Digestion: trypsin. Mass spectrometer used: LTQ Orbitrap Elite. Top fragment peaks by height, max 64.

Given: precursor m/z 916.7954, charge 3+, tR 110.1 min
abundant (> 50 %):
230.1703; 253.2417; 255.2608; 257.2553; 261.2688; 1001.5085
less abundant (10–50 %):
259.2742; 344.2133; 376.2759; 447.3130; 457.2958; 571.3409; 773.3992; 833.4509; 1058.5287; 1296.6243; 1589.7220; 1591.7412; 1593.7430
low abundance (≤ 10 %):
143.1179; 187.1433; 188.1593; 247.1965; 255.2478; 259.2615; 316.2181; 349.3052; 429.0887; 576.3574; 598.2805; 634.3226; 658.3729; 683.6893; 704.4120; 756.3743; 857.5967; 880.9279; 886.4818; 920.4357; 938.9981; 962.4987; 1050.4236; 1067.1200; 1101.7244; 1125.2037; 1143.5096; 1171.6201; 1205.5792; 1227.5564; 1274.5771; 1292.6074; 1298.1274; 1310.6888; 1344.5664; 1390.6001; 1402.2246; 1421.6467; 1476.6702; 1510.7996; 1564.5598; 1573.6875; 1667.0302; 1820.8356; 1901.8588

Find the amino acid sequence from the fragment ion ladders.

Since the precursor at m/z 916.7954 has charge 3+, its neutral mass is 2747.364 Da.

y series, reading in from the C-terminus, initial value water plus a proton (19.018):
y1 376.2759: +357.2581 = K(+229.16)
y2 447.3130: +71.0371 = A
y3 576.3574: +129.0444 = E
y4 704.4120: +128.0546 = Q
y5 833.4509: +129.0389 = E
y6 962.4987: +129.0478 = E
y8 1205.5792: +243.0805 = a gap, perhaps D + Q, or E + N
y9 1292.6074: +87.0282 = S
y10 1421.6467: +129.0393 = E
Spacing between the final y ion and MH+: 1326.72 = unidentified residues

b series, read from the N-terminus, starting from a proton (1.007):
b1 344.2133: +343.2060 = N with the terminal +229.16
b2 457.2958: +113.0825 = L/I
b3 571.3409: +114.0451 = N
b4 658.3729: +87.0320 = S
b5 773.3992: +115.0263 = D
b6 886.4818: +113.0826 = L/I
b7 1001.5085: +115.0267 = D
b8 1058.5287: +57.0202 = G
b9 1171.6201: +113.0914 = L/I

Given the precursor mass, the b ion at 1171.6201 and the y ion at 1421.6467 break bonds that are 156.11 apart: R

Partial sequence: [TMT6plex]-NLNSDLDGLRES[243.0805]EEQEAK[TMT6plex]. Each L may be isoleucine.

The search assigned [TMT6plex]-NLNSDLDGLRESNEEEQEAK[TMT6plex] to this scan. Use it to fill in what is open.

243.0805 Da is NE, whose residues add up to 243.086.
Calculated mass 2747.362 Da; observed 2747.364 Da.

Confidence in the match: confident, 99%
Fragment assignments:
230.1703,tag ion
316.2181,a1+
344.2133,b1+
376.2759,y1+
447.3130,y2+
457.2958,b2+
571.3409,b3+
576.3574,y3+
658.3729,b4+
704.4120,y4+
756.3743,b5-NH3+
773.3992,b5+
833.4509,y5+
886.4818,b6+
962.4987,y6+
1001.5085,b7+
1058.5287,b8+
1171.6201,b9+
1205.5792,y8+
1292.6074,y9+
1310.6888,b10-NH3+
1421.6467,y10+